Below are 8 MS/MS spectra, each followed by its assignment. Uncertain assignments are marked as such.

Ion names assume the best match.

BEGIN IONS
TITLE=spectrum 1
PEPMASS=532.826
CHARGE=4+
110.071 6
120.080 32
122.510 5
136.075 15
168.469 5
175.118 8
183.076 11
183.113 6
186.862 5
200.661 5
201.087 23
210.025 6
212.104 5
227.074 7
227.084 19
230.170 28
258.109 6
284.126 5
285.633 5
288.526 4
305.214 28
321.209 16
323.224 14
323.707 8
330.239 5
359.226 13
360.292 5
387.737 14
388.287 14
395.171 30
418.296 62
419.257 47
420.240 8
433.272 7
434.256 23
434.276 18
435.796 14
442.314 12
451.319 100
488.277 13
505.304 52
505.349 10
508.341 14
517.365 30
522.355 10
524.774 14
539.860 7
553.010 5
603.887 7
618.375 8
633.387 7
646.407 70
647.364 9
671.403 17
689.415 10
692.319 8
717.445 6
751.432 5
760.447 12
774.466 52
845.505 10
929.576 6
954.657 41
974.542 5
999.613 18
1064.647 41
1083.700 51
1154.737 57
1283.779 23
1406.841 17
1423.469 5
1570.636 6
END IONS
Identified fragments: y1 (451.319); b1 (420.240); b3 (646.407); b4 (774.466); b5²⁺ (603.887); b7²⁺ (717.445); prec²⁺ (1064.647); cleaved tag (305.214)
Matches:
- [TMTpro]-DLLQK[TMTpro]VQDEK[TMTpro] (moderate)

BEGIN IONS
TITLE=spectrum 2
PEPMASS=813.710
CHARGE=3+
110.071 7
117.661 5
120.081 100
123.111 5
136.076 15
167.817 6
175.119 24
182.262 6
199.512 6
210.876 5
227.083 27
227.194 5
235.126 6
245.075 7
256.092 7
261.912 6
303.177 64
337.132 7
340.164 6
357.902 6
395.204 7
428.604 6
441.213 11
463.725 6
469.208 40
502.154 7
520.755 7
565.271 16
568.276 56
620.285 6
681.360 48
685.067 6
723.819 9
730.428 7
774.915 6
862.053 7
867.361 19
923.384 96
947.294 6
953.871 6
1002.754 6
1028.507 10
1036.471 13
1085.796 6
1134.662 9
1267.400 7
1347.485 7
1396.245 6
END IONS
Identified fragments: none
Matches: no confident match

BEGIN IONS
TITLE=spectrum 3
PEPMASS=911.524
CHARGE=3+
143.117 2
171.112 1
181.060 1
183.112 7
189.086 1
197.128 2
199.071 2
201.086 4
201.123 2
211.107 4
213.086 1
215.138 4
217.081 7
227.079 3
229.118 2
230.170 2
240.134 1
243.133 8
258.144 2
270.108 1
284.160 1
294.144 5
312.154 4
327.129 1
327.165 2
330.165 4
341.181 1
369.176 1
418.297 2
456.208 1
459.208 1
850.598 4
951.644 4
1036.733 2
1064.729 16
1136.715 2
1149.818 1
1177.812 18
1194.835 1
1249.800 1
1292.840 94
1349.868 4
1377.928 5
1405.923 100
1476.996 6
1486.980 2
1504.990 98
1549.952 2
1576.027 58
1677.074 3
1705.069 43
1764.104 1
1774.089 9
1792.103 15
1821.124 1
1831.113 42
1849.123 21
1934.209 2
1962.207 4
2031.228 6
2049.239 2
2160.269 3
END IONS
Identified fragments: none
Matches: none found

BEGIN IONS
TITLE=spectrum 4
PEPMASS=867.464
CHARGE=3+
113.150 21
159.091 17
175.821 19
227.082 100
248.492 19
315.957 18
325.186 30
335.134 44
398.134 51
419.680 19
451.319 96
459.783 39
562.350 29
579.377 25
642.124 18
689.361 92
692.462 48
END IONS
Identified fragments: none
Matches: unidentified

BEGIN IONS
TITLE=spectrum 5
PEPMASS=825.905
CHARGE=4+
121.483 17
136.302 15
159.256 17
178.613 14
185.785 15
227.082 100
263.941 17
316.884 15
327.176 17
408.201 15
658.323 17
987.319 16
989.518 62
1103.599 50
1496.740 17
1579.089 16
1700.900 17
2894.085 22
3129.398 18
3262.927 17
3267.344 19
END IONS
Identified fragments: none
Matches: unidentified

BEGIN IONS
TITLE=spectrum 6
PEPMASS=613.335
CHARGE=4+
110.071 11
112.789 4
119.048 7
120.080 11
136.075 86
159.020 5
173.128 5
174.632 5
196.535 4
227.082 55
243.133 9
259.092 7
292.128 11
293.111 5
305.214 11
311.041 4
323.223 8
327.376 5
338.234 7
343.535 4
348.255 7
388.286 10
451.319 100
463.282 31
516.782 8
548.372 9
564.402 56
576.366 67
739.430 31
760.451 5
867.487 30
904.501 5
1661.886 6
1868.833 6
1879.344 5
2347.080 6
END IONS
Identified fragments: y1 (451.319); y2 (564.402); b2 (463.282); b3 (576.366); b4 (739.430); b5 (867.487); a3 (548.372); int LE (243.133); int EE (259.092); int YQ (292.128); int EY (293.111); imm(Y) (136.075); cleaved tag (305.214)
Matches:
- [TMTpro]-SAIYQLEEEYENLLK[TMTpro] (high)
Modifications: a TMTpro tag on the N-terminus and a TMTpro tag on K15
Calculated mass: 2449.3238 Da
Order not shown by the fragments: S1-A2, L6-L13

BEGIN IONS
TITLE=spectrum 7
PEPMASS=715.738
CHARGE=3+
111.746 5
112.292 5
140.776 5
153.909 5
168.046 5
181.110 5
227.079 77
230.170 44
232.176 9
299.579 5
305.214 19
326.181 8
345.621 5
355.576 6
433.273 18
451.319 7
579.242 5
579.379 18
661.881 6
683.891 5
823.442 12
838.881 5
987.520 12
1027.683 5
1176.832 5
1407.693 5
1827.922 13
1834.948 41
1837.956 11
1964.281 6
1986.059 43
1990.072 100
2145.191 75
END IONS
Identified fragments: y1 (451.319); y2 (579.379); y4 (823.442); b1 (433.273); b6²⁺ (661.881); prec (2145.191); cleaved tag (305.214)
Matches:
- [TMTpro]-QVEK[TMTpro]NDEDQK[TMTpro] (moderate)

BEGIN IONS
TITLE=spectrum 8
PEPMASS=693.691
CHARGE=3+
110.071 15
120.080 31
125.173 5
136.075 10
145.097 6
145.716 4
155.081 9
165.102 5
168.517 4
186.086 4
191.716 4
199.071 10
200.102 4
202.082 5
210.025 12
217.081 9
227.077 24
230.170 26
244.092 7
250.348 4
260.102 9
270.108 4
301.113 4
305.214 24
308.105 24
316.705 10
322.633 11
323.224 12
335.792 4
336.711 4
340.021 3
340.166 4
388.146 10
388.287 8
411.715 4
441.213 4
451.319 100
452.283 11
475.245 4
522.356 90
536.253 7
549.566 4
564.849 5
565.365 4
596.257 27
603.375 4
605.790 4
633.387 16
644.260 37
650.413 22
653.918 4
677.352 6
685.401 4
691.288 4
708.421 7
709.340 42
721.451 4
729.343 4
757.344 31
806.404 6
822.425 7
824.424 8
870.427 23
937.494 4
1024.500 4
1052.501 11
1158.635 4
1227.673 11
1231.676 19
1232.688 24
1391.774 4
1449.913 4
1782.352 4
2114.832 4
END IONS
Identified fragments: none
Matches: unidentified

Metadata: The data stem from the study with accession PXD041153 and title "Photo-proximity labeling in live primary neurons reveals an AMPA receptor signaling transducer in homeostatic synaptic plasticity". Sample organism: Rattus norvegicus. Digestion: trypsin. Measured on Orbitrap Exploris 480. Note that fragments of known charge are reported as if singly charged.